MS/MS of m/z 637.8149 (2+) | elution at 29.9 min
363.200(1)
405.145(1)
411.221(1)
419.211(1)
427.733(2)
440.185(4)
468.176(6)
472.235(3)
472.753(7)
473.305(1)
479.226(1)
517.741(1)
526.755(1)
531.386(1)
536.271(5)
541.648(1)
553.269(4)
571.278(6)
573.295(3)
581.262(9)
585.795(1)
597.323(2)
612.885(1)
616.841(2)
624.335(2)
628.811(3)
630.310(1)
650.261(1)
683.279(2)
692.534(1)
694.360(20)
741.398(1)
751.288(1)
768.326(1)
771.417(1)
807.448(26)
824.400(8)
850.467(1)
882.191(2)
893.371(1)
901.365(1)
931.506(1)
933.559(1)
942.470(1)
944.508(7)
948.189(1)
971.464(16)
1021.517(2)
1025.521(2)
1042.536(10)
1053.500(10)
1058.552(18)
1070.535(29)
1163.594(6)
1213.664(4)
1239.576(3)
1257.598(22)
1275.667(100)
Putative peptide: SENHLSRFVW [firm, 99%]
Chemical formula: C58H83N17O16 | Calculated mass: 1273.6204 Da | Precursor error: -4.0 ppm | Bond coverage: 7 of 9 | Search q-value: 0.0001 | Organism: Homo sapiens | Precursor neutral mass: 1273.615 Da
Ions assigned:
a4: 440.185
b4: 468.176
y7 2+: 472.753
b9-H2O 2+: 526.755
a5: 553.269
b5: 581.262
y9-NH3 2+: 585.795
parent-H2O 2+: 628.811
y5: 694.360
y6: 807.448
b7: 824.400
y7: 944.508
b8: 971.464
a9: 1042.536
b9-NH3: 1053.500
y8: 1058.552
b9: 1070.535

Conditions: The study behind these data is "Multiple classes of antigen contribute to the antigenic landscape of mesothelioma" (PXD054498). The biological source of the sample is Homo sapiens. Sample conditions: material: pleural effusion cells; clinical group: epithelioid malignant pleural mesothelioma; extract: HLA class I peptides (W6/32 immunoprecipitation). No protease step here; the peptides were measured undigested. Measured on Bruker Daltonics timsTOF series.